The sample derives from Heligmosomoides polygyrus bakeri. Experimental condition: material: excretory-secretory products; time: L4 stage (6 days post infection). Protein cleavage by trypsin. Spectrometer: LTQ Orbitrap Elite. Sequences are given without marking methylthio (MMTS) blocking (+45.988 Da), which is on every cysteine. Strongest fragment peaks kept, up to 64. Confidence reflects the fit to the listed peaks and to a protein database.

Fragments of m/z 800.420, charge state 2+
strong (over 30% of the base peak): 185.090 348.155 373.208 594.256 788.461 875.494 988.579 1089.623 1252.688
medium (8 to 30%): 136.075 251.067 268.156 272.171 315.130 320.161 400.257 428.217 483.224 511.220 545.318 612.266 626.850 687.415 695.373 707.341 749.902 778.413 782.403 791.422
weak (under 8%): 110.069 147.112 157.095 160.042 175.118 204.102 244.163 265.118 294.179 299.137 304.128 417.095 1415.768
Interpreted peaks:
y1	175.12
y2	272.17
y6	687.42
y7	788.46
y8	875.49
y9	988.58
y10	1089.62
y10²⁺	545.32
y11	1252.69
y11²⁺	626.85
b2	185.09
b3	348.16
b4	511.22
b5	612.27
b5-H2O	594.26
b6-H2O	707.34
a2	157.10
a3	320.16
a4	483.22
prec-H2O²⁺	791.42
YT internal	265.12
imm Y	136.08
Putative peptide: [Delta:H(2)C(2)]-TGYYTLSTSTVKPR - likely, 75%; or something else - unlikely, 25%
Measured neutral mass: 1598.825 Da